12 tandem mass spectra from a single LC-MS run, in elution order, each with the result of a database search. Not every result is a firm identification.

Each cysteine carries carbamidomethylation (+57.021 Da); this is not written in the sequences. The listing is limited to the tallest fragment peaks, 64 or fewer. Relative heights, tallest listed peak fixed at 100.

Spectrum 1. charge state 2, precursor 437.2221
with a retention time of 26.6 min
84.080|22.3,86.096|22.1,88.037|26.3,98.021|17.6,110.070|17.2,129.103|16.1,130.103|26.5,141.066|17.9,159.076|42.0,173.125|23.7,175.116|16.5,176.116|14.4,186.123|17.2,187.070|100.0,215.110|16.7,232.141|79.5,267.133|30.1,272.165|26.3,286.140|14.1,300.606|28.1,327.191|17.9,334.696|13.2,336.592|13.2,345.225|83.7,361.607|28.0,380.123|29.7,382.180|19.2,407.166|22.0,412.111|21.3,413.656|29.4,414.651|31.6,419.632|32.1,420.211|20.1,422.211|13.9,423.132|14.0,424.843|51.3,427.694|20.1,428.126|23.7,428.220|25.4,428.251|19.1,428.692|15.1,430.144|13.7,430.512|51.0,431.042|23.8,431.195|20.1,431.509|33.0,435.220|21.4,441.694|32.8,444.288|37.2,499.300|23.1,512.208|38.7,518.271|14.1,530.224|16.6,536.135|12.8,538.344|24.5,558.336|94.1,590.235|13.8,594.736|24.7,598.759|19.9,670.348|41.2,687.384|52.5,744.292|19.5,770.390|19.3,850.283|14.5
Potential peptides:
  DAENVLGR, probable
Marked peaks: 86.096: imm(L/I), 159.076: a2, 175.116: y1, 187.070: b2, 215.110: y2-NH3, 232.141: y2, 345.225: y3, 428.220: precursor-H2O++, 444.288: y4, 512.208: b5-NH3, 558.336: y5, 670.348: y6-NH3, 687.384: y6

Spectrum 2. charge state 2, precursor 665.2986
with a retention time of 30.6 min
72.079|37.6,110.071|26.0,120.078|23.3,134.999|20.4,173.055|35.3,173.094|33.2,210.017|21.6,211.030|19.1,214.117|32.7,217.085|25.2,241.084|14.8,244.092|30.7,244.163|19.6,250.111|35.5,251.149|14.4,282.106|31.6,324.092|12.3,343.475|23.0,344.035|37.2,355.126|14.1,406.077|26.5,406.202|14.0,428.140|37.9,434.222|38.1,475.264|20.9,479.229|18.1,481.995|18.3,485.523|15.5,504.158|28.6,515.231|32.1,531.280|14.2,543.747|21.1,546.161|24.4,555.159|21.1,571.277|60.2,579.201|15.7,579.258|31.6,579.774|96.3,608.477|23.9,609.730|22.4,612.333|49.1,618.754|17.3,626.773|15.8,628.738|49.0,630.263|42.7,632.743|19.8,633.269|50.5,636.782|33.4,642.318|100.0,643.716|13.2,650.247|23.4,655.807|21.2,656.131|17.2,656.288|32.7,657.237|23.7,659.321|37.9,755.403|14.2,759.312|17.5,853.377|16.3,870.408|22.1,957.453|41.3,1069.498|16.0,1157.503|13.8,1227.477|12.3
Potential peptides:
  GDAESDLAHQMR, confident
Marked peaks: 110.071: imm(H), 173.055: b2, 244.092: b3, 355.126: b4-H2O, 434.222: y3, 479.229: y8++, 543.747: y9++, 571.277: y4, 636.782: y11++, 642.318: y5, 656.288: precursor-H2O++, 755.403: y6, 759.312: b8, 870.408: y7, 957.453: y8

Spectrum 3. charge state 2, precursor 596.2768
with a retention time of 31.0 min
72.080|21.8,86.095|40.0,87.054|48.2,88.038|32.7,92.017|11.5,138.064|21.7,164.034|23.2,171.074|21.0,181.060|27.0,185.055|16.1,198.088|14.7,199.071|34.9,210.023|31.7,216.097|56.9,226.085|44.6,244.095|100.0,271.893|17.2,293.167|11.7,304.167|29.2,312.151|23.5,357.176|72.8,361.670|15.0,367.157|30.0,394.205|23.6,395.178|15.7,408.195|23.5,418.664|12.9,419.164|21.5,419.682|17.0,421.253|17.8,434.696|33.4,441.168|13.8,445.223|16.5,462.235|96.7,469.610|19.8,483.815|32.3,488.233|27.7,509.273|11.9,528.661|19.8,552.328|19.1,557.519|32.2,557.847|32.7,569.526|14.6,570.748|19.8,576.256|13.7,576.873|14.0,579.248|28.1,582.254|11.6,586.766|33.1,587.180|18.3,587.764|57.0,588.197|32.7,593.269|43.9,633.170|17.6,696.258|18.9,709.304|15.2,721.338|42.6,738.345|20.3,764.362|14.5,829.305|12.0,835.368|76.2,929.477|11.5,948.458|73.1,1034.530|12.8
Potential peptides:
  NELNQMASER, confident
Marked peaks: 86.095: imm(L/I), 216.097: a2, 226.085: b2-H2O, 244.095: b2, 304.167: y2, 357.176: b3, 419.164: int MASE, 462.235: y4, 576.256: y5-NH3, 582.254: b5-NH3, 587.764: precursor-NH3++, 593.269: y5, 721.338: y6, 835.368: y7, 948.458: y8

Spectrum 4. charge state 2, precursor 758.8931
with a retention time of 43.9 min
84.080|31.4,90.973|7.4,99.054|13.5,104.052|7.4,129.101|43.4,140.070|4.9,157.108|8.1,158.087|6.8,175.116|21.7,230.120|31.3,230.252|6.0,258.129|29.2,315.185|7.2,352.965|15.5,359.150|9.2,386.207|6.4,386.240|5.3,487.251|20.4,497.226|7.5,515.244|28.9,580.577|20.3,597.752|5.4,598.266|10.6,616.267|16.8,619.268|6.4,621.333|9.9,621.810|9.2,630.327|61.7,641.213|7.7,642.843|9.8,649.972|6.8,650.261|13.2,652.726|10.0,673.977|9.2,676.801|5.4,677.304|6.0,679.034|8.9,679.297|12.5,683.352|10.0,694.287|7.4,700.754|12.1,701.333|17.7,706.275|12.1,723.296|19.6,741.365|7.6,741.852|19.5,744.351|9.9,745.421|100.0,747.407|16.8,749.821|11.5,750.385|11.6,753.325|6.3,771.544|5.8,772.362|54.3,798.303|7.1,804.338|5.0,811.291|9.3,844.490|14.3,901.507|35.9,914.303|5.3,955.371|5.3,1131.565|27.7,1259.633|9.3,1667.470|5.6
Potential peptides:
  AWKDDGVPTTTGIR, probable
Marked peaks: 84.080: imm(K-NH3), 157.108: y1-H2O, 175.116: y1, 598.266: b5-H2O, 616.267: b5, 621.333: y12-H2O++, 621.810: y12-NH3++, 630.327: y12++, 745.421: y7, 750.385: precursor-NH3++, 772.362: b7, 844.490: y8, 901.507: y9, 1131.565: y11

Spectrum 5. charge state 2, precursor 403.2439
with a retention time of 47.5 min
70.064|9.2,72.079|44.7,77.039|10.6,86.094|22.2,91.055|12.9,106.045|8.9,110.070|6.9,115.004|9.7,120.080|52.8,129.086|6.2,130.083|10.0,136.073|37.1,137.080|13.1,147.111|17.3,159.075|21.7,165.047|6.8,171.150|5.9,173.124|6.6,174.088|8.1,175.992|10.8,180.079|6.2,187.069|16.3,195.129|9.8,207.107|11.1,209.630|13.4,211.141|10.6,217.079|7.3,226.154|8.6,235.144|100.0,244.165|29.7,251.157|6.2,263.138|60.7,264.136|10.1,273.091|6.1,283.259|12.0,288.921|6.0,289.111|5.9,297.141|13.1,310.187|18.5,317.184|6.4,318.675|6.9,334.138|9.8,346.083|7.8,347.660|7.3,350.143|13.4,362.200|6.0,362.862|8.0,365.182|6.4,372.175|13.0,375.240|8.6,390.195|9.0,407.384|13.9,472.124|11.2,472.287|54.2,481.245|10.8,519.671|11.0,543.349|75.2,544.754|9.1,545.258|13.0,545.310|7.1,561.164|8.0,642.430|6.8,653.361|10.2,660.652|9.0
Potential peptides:
  YVVSIPK, probable
Marked peaks: 70.064: imm(P), 72.079: imm(V), 86.094: imm(L/I), 147.111: y1, 226.154: y2-H2O, 235.144: a2, 244.165: y2, 263.138: b2, 543.349: y5

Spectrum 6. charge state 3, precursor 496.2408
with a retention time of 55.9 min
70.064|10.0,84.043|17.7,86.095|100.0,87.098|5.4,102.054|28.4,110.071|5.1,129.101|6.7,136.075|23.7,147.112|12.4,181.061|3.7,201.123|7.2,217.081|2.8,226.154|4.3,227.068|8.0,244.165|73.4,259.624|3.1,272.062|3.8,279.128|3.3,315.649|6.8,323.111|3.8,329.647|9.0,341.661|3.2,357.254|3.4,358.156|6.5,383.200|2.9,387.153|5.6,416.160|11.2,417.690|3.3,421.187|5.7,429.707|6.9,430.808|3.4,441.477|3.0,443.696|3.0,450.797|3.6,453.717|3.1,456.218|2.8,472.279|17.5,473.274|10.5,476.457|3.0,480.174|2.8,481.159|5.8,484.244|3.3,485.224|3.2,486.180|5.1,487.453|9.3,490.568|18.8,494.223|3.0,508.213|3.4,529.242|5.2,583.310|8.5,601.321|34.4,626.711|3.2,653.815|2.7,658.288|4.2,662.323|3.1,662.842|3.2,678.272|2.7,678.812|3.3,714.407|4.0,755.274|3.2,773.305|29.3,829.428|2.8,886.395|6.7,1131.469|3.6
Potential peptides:
  YDHIEDLEDIPK, confident
Marked peaks: 70.064: imm(P), 84.043: imm(E-H2O), 86.095: imm(L/I), 87.098: imm(L/I) isotope, 102.054: imm(E), 110.071: imm(H), 129.101: y1-H2O, 136.075: imm(Y), 147.112: y1, 226.154: y2-H2O, 244.165: y2, 329.647: b5++, 357.254: y3, 387.153: b6++, 416.160: b3, 443.696: b7++, 472.279: y4, 490.568: precursor-NH3+++, 508.213: b8++, 529.242: b4, 583.310: y5-H2O, 601.321: y5, 653.815: y11-NH3++, 658.288: b5, 662.323: y11++, 714.407: y6, 773.305: b6, 829.428: y7, 886.395: b7

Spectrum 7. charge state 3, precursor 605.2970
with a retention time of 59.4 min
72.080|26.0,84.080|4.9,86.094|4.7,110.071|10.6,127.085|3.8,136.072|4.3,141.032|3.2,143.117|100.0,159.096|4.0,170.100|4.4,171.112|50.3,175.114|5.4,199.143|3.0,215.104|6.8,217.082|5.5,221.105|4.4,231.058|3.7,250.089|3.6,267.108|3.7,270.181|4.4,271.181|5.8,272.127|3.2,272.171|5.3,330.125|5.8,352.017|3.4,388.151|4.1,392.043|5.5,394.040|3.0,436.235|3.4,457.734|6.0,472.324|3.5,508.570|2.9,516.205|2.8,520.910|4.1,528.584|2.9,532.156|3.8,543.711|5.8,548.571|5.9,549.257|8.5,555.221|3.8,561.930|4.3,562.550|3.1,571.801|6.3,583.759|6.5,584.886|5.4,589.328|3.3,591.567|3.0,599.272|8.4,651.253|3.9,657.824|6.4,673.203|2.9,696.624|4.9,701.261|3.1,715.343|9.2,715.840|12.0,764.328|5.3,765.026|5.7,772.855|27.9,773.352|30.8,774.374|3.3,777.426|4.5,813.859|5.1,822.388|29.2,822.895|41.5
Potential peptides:
  AVVDDGDEVHEVIFNR, confident
Marked peaks: 72.080: imm(V), 86.094: imm(L/I), 110.071: imm(H), 143.117: a2, 171.112: b2, 199.143: int VV, 215.104: int VD, 267.108: int HE, 270.181: b3, 436.235: y3, 571.801: y9++, 583.759: b11++, 657.824: y11++, 715.343: y12++, 715.840: y12++ isotope, 764.328: y13-NH3++, 772.855: y13++, 773.352: y13++ isotope, 777.426: y6, 813.859: y14-NH3++, 822.388: y14++, 822.895: y14++ isotope

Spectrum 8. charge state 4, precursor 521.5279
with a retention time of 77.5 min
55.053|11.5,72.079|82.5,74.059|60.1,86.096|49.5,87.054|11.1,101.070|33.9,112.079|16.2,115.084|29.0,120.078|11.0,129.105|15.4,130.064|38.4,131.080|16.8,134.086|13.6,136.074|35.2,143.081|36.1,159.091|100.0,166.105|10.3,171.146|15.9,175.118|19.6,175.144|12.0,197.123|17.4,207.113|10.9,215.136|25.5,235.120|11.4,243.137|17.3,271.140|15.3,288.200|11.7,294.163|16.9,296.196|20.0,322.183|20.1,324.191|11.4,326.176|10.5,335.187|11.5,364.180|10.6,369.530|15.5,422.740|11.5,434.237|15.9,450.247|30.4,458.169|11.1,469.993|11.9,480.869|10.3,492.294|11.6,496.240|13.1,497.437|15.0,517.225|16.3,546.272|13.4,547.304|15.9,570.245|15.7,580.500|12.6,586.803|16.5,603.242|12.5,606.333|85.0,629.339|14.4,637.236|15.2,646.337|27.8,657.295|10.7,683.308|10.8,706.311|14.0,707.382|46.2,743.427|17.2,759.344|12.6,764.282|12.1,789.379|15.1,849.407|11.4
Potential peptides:
  ELVPHALQTSNWTGVQFR, probable
Marked peaks: 72.079: imm(V), 74.059: imm(T), 86.096: imm(L/I), 87.054: imm(N), 101.070: imm(Q), 120.078: imm(F), 159.091: imm(W), 175.118: y1, 215.136: a2, 243.137: b2, 322.183: y2, 324.191: b3-H2O, 450.247: y3, 586.803: b11-H2O++, 606.333: y5, 629.339: b6-H2O, 707.382: y6

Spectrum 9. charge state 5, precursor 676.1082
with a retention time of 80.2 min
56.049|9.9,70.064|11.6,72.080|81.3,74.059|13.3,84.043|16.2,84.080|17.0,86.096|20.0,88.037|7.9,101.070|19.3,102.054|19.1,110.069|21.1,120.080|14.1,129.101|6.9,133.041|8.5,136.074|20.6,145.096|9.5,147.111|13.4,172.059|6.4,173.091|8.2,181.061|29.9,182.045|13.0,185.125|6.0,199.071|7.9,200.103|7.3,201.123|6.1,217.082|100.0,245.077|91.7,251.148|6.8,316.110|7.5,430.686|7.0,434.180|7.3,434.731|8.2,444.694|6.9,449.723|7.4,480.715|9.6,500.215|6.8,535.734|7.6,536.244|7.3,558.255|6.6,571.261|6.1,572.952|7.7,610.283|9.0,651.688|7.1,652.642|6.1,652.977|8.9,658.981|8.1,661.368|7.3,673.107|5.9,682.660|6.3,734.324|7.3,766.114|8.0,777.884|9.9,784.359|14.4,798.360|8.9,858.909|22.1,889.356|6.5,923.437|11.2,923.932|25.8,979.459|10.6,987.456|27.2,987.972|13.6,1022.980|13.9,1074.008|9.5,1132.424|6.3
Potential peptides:
  DEAGFDHLSCVTAQEYEDRYESIYHLTK, probable
Marked peaks: 72.080: imm(V), 74.059: y1++, 84.043: imm(E-H2O), 84.080: imm(K-NH3), 86.096: imm(L/I), 88.037: a1, 101.070: imm(Q), 102.054: imm(E), 110.069: imm(H), 120.080: imm(F), 129.101: y1-H2O, 133.041: imm(C(cam)), 136.074: imm(Y), 145.096: int TA-CO, 147.111: y1, 173.091: int TA, 200.103: int AQ, 201.123: int LS, 217.082: a2, 245.077: b2, 251.148: int HL, 316.110: b3, 434.180: b8-H2O++, 536.244: int RYES, 572.952: y13+++, 661.368: y5, 858.909: y13++, 923.437: y14++, 987.456: y15++, 1022.980: y16++, 1132.424: b10

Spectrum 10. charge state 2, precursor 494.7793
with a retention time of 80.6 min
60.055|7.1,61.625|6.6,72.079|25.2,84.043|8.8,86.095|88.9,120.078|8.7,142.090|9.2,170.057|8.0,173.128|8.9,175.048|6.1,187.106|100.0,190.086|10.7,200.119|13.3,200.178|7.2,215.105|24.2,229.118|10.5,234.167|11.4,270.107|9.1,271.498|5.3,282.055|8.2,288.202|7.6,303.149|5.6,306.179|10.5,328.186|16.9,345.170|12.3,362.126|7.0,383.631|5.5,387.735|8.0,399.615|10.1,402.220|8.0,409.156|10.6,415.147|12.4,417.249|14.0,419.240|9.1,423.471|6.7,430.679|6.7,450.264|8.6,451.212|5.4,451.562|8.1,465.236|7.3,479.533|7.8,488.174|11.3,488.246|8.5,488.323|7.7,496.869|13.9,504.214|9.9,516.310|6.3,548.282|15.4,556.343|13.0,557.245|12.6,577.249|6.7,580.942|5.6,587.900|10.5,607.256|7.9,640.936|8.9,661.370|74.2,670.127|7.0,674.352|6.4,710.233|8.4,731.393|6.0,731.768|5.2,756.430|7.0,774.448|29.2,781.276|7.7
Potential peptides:
  DVILEMLR, confident
Marked peaks: 72.079: imm(V), 84.043: imm(E-H2O), 86.095: imm(L/I), 187.106: a2, 215.105: b2, 288.202: y2, 328.186: b3, 387.735: y6++, 402.220: y3-NH3, 419.240: y3, 548.282: y4, 661.370: y5, 756.430: y6-H2O, 774.448: y6

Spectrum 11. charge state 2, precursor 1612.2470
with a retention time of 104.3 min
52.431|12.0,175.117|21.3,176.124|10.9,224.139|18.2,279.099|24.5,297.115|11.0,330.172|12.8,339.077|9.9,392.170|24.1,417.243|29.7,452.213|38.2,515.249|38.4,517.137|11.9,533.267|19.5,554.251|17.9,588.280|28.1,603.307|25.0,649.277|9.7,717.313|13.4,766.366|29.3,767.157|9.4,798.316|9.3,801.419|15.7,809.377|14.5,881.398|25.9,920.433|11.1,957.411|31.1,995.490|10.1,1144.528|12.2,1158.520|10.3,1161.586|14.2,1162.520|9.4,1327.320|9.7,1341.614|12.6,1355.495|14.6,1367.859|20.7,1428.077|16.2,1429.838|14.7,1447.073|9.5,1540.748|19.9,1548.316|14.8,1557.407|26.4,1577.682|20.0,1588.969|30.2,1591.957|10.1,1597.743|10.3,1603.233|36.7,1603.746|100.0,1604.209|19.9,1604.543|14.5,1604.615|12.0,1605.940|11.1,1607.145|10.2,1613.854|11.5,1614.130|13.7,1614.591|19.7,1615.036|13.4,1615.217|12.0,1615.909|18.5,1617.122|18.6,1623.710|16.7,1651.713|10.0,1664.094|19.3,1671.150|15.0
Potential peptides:
  ESLYNQANQIAHDEAPWVYLDYADELR, possible
Marked peaks: 175.117: y1, 330.172: b3, 417.243: y3, 515.249: y4-NH3, 603.307: y5, 717.313: b6-H2O, 766.366: y6, 881.398: y7, 1144.528: b10-NH3, 1603.233: precursor-H2O++, 1603.746: precursor-NH3++

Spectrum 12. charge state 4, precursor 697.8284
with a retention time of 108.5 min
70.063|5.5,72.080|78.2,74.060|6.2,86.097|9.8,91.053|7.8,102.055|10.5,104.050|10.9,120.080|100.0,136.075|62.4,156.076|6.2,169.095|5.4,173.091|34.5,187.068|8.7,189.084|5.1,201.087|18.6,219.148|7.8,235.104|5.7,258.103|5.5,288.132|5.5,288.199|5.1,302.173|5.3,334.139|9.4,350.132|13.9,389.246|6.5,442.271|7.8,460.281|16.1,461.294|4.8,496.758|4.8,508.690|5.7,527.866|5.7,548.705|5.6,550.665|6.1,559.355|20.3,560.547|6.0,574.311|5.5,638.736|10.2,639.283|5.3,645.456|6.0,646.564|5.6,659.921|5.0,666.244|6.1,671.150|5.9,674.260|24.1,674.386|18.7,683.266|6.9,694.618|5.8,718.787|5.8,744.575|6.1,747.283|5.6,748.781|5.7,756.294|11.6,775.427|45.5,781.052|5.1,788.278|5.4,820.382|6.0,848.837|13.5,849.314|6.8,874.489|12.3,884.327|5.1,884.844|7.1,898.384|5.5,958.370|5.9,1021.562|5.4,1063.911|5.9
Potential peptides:
  AEMDETHEAFDAYADAFVTDVATLR, probable
Marked peaks: 72.080: imm(V), 74.060: imm(T), 86.097: imm(L/I), 102.055: imm(E), 104.050: imm(M), 120.080: imm(F), 136.075: imm(Y), 173.091: a2, 187.068: int DA, 201.087: b2, 235.104: int AY, 288.199: y2, 334.139: int AFD, 350.132: int DAY, 389.246: y3, 442.271: y4-H2O, 460.281: y4, 559.355: y5, 638.736: b11++, 674.260: b12++, 674.386: y6, 775.427: y7, 848.837: b15++, 874.489: y8, 884.327: b16++, 1021.562: y9

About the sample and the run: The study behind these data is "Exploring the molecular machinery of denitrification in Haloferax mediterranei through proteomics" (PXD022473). Taxon: Haloferax mediterranei ATCC 33500. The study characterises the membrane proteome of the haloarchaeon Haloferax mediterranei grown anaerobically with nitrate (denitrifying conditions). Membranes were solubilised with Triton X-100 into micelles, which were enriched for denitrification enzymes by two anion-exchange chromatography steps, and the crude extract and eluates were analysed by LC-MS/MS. Digestion protease: trypsin. Fragmentation mode: CID.